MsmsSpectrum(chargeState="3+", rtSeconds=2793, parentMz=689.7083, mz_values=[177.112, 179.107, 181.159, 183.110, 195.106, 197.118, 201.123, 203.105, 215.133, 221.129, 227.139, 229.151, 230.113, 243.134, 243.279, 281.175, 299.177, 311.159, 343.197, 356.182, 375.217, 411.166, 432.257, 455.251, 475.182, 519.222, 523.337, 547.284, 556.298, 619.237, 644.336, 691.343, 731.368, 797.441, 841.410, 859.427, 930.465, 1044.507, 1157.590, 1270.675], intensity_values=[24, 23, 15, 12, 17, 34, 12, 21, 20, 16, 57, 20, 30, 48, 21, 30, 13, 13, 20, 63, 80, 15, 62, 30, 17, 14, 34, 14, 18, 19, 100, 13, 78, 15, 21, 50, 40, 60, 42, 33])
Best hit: (ac)-ALEVTQILLNAQSPDGTVR (near certain, 99%)
Mods: acetylation on the N-terminus
Chemical formula: C89H151N25O31
Share of listed intensity explained: 63%
Backbone bonds with an ion: 13 of 18
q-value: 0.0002
Residues whose order the peaks leave open: A1-L2, Q6-I7, G16-R19
Fragment matches: int. VT at 201.123; b(2)+ at 227.139; int. TQ at 230.113; int. LE at 243.134; int. TQI at 343.197; b(3)+ at 356.182; y(4)+ at 432.257; b(4)+ at 455.251; y(5)+ at 547.284; b(5)+ at 556.298; y(6)+ at 644.336; y(7)+ at 731.368; b(7)+ at 797.441; y(8)-H2O+ at 841.410; y(8)+ at 859.427; y(9)+ at 930.465; y(10)+ at 1044.507; y(11)+ at 1157.590; y(12)+ at 1270.675

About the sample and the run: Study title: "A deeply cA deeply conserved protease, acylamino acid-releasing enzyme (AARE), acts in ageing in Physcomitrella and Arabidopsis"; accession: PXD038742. Protonema extracts; anti-GFP (GFP-Trap) immunoprecipitation of Citrine-tagged AARE; SDS-PAGE band excision or on-bead trypsin digestion, C18 StageTips; nanoLC-MS/MS on Orbitrap Q Exactive Plus; Mascot and MaxQuant label-free quantification. The sample was digested using trypsin.